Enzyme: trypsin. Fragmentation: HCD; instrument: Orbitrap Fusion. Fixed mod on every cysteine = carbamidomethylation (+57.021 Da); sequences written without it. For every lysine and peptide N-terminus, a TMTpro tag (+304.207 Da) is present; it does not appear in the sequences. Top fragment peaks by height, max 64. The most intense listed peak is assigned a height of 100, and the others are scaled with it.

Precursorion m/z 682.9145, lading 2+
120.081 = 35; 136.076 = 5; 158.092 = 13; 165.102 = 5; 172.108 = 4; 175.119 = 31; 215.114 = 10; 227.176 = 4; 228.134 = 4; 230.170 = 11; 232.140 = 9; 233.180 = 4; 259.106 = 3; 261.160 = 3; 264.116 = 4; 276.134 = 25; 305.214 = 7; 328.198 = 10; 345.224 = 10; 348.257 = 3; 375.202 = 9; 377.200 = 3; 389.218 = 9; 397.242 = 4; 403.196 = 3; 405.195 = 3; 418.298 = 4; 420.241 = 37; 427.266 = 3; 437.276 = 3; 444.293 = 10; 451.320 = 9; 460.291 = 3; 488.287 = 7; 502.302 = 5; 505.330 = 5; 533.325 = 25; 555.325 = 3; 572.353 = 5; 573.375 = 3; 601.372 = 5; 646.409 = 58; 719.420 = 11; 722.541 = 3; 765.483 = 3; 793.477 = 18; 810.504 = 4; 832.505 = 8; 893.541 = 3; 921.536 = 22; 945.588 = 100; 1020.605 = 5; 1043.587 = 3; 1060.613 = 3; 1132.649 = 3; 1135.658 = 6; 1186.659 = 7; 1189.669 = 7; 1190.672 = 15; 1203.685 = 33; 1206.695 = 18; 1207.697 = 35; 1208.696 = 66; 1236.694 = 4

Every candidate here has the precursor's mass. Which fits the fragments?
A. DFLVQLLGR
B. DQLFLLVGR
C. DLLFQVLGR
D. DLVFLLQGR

Option C: DLLFQVLGR. Matched b and y ions per candidate: 6 for A, 6 for B, 14 for C and 6 for D.

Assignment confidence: 99%
Assigned peaks: y1 at 175.119; y2 at 232.140; y3 at 345.224; y4 at 444.293; y5 at 572.353; y6 at 719.420; y7 at 832.505; y8 at 945.588; b1 at 420.241; b2 at 533.325; b3 at 646.409; b4 at 793.477; b5 at 921.536; b6 at 1020.605; y1-NH3 at 158.092; y2-NH3 at 215.114; y3-NH3 at 328.198; y4-NH3 at 427.266; y5-NH3 at 555.325; a2 at 505.330; a4 at 765.483; a5 at 893.541; internal-LL at 227.176; internal-QV at 228.134; internal-LF at 261.160; internal-FQ at 276.134; internal-FQV at 375.202; internal-LFQ at 389.218; internal-LFQV at 488.287; internal-LLFQ at 502.302; immonium F at 120.081; tag ion at 305.214